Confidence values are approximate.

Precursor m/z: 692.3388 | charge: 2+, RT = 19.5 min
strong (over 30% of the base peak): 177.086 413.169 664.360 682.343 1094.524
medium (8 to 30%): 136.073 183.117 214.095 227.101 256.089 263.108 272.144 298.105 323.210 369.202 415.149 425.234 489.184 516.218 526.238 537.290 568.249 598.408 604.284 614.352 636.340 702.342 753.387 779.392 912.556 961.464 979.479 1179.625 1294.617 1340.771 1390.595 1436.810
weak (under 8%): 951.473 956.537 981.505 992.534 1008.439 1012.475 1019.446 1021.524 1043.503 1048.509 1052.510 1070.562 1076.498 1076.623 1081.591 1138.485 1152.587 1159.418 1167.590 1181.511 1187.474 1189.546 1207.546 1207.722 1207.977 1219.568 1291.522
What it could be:
1. SPEPASLPAEDISA [confident]
Elemental formula: C59H94N14O24 | Calculated monoisotopic mass: 1382.6565 Da | Explained intensity: 50% | Protein: Sorting nexin-2 (SNX2, O60749) | Location: 41-54 | Neutral mass: 1382.663 Da | Stretches of unproven order: S1-E3, P4-L7, A9-E10
Annotated peaks: y2 +SA (177.086), y7 (702.342), y11 (1070.562), b7 (682.343), b8 +P (779.392), b10 +AE (979.479), b11 +D (1094.524), b12 +I (1207.546), b13 +S (1294.617), y5-H2O (516.218), y11-H2O (1052.510), b10-H2O (961.464), b11-H2O (1076.498), b12-H2O (1189.546), a10 (951.473), PE internal (227.101), PAED internal (413.169)

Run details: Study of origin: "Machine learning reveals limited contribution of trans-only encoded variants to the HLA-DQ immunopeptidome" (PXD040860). Taxon: Homo sapiens. The sample: run type: fraction series; strain: IHW09093; material: HLA-homozygous B lymphoblastoid cells; medium: RPMI with 15% fetal bovine serum and sodium pyruvate; extract: HLA-DQ-bound peptides (SPVL3 antibody affinity eluate); fraction: RP-HPLC fraction 20. There was no protease digestion in this experiment. Instrument | TripleTOF 5600.